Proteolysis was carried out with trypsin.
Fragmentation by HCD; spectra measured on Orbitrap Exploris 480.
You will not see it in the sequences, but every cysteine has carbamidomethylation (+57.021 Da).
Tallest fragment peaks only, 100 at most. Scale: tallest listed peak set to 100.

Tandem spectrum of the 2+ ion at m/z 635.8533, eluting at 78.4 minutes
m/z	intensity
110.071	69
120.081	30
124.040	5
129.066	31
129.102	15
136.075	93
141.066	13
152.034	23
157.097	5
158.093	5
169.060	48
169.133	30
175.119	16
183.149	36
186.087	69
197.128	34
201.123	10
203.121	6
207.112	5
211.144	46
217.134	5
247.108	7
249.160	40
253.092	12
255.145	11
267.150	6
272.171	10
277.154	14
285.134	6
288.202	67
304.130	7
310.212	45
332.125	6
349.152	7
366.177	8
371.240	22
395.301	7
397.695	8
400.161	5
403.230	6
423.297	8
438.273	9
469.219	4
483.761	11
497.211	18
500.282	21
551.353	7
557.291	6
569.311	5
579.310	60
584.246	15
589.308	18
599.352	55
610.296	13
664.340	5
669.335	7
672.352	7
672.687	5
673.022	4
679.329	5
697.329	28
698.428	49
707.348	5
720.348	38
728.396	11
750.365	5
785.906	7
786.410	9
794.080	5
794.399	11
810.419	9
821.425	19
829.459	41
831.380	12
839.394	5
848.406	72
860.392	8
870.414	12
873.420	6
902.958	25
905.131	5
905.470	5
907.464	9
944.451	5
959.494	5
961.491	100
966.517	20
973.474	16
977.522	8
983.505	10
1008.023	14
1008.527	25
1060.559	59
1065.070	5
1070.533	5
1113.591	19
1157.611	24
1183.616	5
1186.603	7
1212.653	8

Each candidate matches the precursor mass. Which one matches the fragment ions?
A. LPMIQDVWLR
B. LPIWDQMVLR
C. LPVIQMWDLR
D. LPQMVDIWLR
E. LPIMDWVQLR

Candidate C. b and y ions with a match: 7 for A, 7 for B, 15 for C, 8 for D and 7 for E.

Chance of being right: 99%
What each peak is:
| m/z | ion |
|---|---|
| 158.093 | y1-17 |
| 175.119 | y1 |
| 183.149 | a2 |
| 211.144 | b2 |
| 288.202 | y2 |
| 310.212 | b3 |
| 395.301 | a4 |
| 403.230 | y3 |
| 423.297 | b4 |
| 438.273 | int. PVIQ |
| 551.353 | b5 |
| 569.311 | int. PVIQM |
| 579.310 | y9^2+ |
| 589.308 | y4 |
| 720.348 | y5 |
| 831.380 | y6-17 |
| 848.406 | y6 |
| 961.491 | y7 |
| 983.505 | b8 |
| 1060.559 | y8 |
| 1157.611 | y9 |